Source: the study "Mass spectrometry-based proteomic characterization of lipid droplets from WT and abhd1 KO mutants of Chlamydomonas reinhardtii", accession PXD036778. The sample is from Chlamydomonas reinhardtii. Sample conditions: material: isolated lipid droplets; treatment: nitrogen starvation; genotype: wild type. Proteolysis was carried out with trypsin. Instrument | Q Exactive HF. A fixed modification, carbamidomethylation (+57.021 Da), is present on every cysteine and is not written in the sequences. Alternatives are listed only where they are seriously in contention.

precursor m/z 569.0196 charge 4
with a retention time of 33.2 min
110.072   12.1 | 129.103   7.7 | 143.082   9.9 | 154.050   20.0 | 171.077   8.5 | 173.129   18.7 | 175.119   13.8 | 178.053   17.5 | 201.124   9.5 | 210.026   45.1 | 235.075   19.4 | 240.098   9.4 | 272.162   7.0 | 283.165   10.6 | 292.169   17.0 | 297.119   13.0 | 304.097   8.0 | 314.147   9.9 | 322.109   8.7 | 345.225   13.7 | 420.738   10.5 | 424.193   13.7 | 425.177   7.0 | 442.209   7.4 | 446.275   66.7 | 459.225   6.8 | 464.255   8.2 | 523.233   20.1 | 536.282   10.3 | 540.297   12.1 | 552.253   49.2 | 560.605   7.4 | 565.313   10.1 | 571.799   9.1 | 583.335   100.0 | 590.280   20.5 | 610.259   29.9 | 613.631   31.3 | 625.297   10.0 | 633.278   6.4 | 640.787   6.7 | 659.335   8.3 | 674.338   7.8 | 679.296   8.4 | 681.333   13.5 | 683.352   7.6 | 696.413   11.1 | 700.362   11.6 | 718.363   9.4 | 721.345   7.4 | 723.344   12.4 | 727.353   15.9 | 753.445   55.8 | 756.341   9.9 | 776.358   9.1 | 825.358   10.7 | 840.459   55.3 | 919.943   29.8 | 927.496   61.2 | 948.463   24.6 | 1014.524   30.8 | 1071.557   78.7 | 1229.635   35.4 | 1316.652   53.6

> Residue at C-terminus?
R (arginine).

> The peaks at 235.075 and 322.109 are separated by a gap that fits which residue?
Gap: 87.034 | Match: serine (S) | Residue mass: 87.032

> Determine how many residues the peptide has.
A total of 23 residues.

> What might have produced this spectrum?
SM[+15.9949]SLAAQDHSSAGSSSGLHTGLR - 99%

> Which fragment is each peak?
175.119 y1
345.225 y3
446.275 y4
583.335 y5
292.169 y5^2+
696.413 y6
753.445 y7
840.459 y8
420.738 y8^2+
927.496 y9
464.255 y9^2+
1014.524 y10
1071.557 y11
536.282 y11^2+
571.799 y12^2+
1229.635 y13
1316.652 y14
727.353 y15^2+
919.943 y19^2+
613.631 y19^3+
235.075 b2
322.109 b3
565.313 y5-H2O
283.165 y5-H2O^2+
718.363 y15-H2O^2+
776.358 y16-NH3^2+
171.077 b2-CH4SO
304.097 b3-H2O
143.082 internal-AA
173.129 internal-SL-CO
201.124 internal-SL
272.162 internal-SLA
110.072 imm H

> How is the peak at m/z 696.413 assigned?
m/z: 696.413 | Ion: y6 | Description: the last 6 residues (LHTGLR), charge 1+

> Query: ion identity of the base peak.
What appears at m/z 583.335 is y5, namely the last 5 residues (HTGLR), charge 1+.